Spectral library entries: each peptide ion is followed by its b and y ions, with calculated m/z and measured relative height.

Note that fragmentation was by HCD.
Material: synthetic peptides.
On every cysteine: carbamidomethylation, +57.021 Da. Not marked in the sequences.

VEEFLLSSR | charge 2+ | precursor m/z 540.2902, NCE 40
175.119 640 y1
229.118 995 b2
262.151 109 y2
349.183 603 y3
358.161 241 b3
462.267 808 y4
575.351 722 y5
618.313 43 b5
722.420 679 y6
851.462 999 y7
980.505 314 y8

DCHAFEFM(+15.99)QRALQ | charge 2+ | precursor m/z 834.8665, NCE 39
147.076 208 y1
260.160 59 y2
276.065 82 b2
413.124 999 b3
484.161 397 b4
487.299 87 y4
615.357 113 y5
631.229 88 b5
760.272 100 b6
762.393 30 y6
907.340 33 b7
909.461 45 y7
1038.504 31 y8
1185.572 58 y9
1256.609 44 y10

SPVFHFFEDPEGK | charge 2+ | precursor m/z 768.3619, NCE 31
147.113 69 y1
185.092 129 b2
204.134 388 y2
284.160 214 b3
333.177 49 y3
430.230 999 y4
431.229 235 b4
545.257 82 y5
553.251 107 y9(2+)
553.751 75 b9(2+)
568.288 176 b5
626.785 122 y10(2+)
674.299 55 y6
715.356 171 b6
724.846 69 y12(2+)
821.368 190 y7
862.425 63 b7
968.436 317 y8
991.467 86 b8
1105.495 277 y9
1106.494 606 b9
1203.547 6 b10
1252.563 153 y10
1332.589 70 b11
1351.632 49 y11
1389.611 22 b12

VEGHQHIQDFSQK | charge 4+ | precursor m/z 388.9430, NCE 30
147.113 906 y1
229.118 125 b2
275.171 163 y2
344.662 257 b6(2+)
362.203 999 y3
401.204 97 b7(2+)
423.211 90 y10(3+)
442.218 313 y11(3+)
465.233 111 b8(2+)
509.272 505 y4
522.747 746 b9(2+)
624.299 480 y5
688.316 388 b6
752.357 247 y6
801.400 101 b7

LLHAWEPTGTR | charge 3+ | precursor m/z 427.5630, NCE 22
175.119 20 y1
217.622 2 y4(2+)
227.175 32 b2
266.148 999 y5(2+)
276.167 22 y2
311.179 122 b5(2+)
330.669 3 y6(2+)
333.188 339 y3
364.234 103 b3
375.700 312 b6(2+)
423.709 3 y7(2+)
424.227 136 b7(2+)
434.236 340 y4
435.271 103 b4
474.751 32 b8(2+)
527.757 27 y9(2+)
531.289 899 y5
584.299 21 y10(2+)
621.351 273 b5
660.331 17 y6
750.393 457 b6